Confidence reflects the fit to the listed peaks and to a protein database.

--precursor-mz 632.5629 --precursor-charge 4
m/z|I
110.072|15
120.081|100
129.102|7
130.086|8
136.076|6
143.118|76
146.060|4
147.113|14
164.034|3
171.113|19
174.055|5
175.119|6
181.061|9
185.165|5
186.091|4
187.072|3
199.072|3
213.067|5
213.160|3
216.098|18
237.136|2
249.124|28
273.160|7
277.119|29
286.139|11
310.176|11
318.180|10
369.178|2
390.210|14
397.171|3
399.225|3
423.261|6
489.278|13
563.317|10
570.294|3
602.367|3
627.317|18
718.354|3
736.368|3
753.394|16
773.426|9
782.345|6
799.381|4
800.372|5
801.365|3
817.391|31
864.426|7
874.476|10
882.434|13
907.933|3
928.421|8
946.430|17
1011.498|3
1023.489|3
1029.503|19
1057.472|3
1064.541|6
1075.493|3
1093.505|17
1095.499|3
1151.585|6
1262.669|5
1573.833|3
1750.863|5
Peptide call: SQADVIVHEIM(ox)HSW(kyn)TGNLVTNR
Estimated probability: 0.85
Not ruled out: something else (0.15)
Modifications: oxidation on M11 and oxidation to kynurenine on W14; Calculated monoisotopic mass: 2526.2285 Da; Intensity explained: 16%; Protein: Leukotriene A-4 hydrolase isoform X1 (LOC118266432, A0A9R0EHW0); Precursor neutral mass: 2526.222 Da
Assignments: y1 at 175.119; y3 at 390.210; y4 at 489.278; y5 at 602.367; y7 at 773.426; y8 at 874.476; y9 at 1064.541; y10 at 1151.585; y15^2 at 907.933; b2 at 216.098; y15-CH4SO at 1750.863; b2-NH3 at 199.072; imm(H) at 110.072

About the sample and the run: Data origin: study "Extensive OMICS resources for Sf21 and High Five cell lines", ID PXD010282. Species in the dataset: Spodoptera frugiperda and Trichoplusia ni. Digestion of the proteins employed trypsin. The peak lists were processed by MaxQuant, which moves fragments of known charge to their 1+ m/z.